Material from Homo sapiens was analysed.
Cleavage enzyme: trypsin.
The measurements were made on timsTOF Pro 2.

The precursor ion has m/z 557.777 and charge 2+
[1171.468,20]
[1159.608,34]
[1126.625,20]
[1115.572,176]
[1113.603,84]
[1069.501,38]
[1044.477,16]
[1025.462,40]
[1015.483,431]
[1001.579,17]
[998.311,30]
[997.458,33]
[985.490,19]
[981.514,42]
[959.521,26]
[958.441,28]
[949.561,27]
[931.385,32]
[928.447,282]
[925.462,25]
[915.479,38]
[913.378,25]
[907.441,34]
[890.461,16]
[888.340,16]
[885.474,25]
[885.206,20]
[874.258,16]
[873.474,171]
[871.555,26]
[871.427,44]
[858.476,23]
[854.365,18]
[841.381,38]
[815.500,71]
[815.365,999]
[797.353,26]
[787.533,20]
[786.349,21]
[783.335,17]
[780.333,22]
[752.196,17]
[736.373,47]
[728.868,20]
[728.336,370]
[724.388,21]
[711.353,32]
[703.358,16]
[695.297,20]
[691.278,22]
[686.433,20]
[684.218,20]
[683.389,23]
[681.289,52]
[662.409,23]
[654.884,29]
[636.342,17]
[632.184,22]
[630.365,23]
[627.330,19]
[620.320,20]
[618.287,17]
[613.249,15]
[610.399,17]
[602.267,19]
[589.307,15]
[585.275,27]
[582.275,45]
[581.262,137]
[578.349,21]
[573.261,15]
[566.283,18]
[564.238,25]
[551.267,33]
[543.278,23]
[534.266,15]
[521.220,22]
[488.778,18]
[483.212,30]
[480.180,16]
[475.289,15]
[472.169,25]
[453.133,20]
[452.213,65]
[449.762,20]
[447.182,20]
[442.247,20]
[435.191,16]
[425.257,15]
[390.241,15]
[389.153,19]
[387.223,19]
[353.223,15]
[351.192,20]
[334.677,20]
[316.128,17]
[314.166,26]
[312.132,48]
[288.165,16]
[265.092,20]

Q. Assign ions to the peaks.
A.
  387.22 b4
  435.19 y3-NH3
  564.24 y4-NH3
  581.26 y4
  728.34 y5
  797.35 y6-H2O
  815.37 y6
  928.45 y7
  997.46 y8-H2O
  1015.48 y8

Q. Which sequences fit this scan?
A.
1. VSISFENYR | high

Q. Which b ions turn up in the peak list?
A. b4.

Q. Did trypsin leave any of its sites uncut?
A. No.